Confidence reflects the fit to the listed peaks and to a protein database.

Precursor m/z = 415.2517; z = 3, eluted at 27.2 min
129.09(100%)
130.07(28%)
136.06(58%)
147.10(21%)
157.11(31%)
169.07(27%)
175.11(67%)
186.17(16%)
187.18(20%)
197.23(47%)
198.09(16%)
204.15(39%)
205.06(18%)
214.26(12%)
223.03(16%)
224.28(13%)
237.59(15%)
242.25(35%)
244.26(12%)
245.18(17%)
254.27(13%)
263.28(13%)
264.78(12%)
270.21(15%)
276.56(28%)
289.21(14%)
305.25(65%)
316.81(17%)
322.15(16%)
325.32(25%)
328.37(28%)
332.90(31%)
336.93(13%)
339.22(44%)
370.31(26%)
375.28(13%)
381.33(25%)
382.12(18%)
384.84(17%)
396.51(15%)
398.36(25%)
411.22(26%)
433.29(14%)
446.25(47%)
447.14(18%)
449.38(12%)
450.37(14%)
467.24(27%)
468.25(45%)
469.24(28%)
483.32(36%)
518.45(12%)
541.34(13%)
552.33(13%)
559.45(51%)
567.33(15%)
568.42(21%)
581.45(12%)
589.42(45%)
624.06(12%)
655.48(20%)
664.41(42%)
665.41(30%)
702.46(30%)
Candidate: LKQLPPVYTGK (confidence 99%)
Elemental formula: C59H98N14O15; Calculated mass: 1242.7336 Da; Precursor error: -0.3 ppm; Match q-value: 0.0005; Precursor neutral mass: 1242.733 Da; Order not shown by the fragments: L1-K2
Annotated peaks:
* 129.09 = y1-H2O
* 305.25 = y3
* 136.06 = imm Y
* 468.25 = y4
* 339.22 = b6 2+
* 664.41 = y6
* 204.15 = y2
* 483.32 = b4
* 242.25 = b2
* 332.90 = y6 2+
* 370.31 = b3
* 381.33 = y7 2+
* 147.10 = y1
* 187.18 = y2-NH3
* 567.33 = y5
* 214.26 = a2

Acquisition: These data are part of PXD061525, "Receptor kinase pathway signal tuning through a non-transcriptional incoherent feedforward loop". The origin of the sample is Arabidopsis thaliana. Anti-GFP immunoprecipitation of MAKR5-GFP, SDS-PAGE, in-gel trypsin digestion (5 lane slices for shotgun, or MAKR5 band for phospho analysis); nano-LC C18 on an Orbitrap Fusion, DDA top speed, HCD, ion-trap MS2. Sample details: treatment: mock; material: seedlings; time: 2 h treatment; extract: anti-GFP immunoprecipitate, MAKR5 gel band 60-100 kDa. Protease used: trypsin. Instrument: Orbitrap Fusion. MS2 resolution: low (0.5 m/z tolerance).